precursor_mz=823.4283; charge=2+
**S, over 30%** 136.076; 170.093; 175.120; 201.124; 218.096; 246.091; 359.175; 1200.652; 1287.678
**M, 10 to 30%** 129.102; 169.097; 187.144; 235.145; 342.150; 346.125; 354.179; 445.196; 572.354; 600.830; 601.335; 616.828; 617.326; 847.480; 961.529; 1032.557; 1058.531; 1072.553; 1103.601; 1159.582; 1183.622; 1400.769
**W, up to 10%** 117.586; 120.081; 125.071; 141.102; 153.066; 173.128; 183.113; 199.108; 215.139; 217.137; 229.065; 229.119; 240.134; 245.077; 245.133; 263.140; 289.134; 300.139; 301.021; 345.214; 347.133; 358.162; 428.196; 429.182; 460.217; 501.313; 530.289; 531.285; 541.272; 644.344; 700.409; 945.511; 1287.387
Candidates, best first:
1. NMLSPAANFQARPTK (0.99)
PTMs: none
Molecular formula: C71H116N22O21S
Theoretical neutral mass: 1644.8406 Da
Error: +0.9 ppm
Bonds covered: 11 of 14
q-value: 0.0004
Protein: Alginate export domain-containing protein (NITMOv2_4425, A0A0K2GIM6)
Location: 461-475
Precursor neutral mass: 1644.842 Da
Order not fixed by the main ion series: N1-M2, P13-K15
Explained peaks: F immonium at 120.081, y1-H2O+ at 129.102, internal-PA-CO at 141.102, internal-PA at 169.097, internal-LS-CO at 173.128, internal-LS-H2O at 183.113, internal-PT at 199.108, internal-LS at 201.124, internal-ML-CO at 217.137, a2+ at 218.096, b2-NH3+ at 229.065, internal-PAA at 240.134, internal-ML at 245.133, b2+ at 246.091, b3-NH3+ at 342.150, y3+ at 345.214, internal-PAAN at 354.179, b3+ at 359.175, b4-H2O+ at 428.196, b4-NH3+ at 429.182, y4+ at 501.313, y5+ at 572.354, y11++ at 600.830, y11++ isotope at 601.335, y12++ at 644.344, y6+ at 700.409, y7+ at 847.480, y8+ at 961.529, y9+ at 1032.557, y10+ at 1103.601, y11-NH3+ at 1183.622, y11+ at 1200.652, y12+ at 1287.678, y13+ at 1400.769

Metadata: Sample source (organism): Nitrospira moscoviensis. The sample: strain: M-1; genome: NZ_CP011801.1; material: cells; medium: NOB mineral salts medium with nitrite; setting: membrane bioreactor, steady state; extract: membrane protein fraction (DDM solubilised). Peptides were produced with trypsin as the protease. Recorded on Q Exactive.